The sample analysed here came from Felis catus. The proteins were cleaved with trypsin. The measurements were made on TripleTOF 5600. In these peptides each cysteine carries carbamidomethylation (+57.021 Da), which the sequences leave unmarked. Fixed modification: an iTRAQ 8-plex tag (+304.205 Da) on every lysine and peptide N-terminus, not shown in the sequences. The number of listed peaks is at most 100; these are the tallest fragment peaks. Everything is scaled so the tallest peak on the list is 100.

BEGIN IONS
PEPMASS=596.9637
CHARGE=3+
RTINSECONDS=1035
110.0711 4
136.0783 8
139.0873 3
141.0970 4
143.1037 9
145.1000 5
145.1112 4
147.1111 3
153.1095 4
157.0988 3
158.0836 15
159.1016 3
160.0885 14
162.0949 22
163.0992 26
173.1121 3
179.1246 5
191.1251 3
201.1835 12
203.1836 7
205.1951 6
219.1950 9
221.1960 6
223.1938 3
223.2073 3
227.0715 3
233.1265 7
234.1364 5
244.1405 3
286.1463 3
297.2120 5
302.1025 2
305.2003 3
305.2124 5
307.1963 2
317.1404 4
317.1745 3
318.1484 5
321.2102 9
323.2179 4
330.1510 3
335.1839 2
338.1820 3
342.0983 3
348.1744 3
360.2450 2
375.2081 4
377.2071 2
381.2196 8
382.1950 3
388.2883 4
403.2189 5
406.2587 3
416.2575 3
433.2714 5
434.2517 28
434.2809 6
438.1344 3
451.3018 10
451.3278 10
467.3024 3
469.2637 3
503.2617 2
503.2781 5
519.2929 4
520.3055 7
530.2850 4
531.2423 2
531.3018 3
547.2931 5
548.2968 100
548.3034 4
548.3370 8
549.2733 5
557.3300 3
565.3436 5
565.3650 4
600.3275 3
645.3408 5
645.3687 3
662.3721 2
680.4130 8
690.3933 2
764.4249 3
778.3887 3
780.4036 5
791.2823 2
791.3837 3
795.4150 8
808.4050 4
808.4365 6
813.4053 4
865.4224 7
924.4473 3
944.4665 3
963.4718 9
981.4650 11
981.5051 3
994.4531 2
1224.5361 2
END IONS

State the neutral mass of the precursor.
Mass (neutral) 1787.869 Da, computed as (m/z − 1.00728) × 3.

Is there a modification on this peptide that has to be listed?
The answer is no.

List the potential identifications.
1. ENPYGEDDNK, probability 99%

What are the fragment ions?
548.2968 is b2, 434.2517 is b1, 981.4650 is y6, 963.4718 is y6-H2O, 136.0783 is immonium Y, 795.4150 is y4, 548.3370 is y2-NH3, 520.3055 is a2, 865.4224 is b5, 434.2809 is y1-NH3, 305.2124 is intact tag, 645.3408 is b3, 808.4050 is b4, 565.3650 is y2, 530.2850 is b2-H2O, 791.3837 is b4-NH3, 924.4473 is y5, 778.3887 is y4-NH3, 406.2587 is a1, 1224.5361 is b8, 662.3721 is y3-H2O, 994.4531 is b6

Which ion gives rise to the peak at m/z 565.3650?
The peak at m/z 565.3650 is the ion y2, which here means the last 2 residues (NK), charge 1+.

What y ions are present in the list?
y2, y4, y5 and y6.

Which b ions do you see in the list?
b1, b2, b3, b4, b5, b6 and b8.

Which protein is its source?
Integrator complex subunit 14 (INTS14, A0ABI7Y881), residues 376 to 385.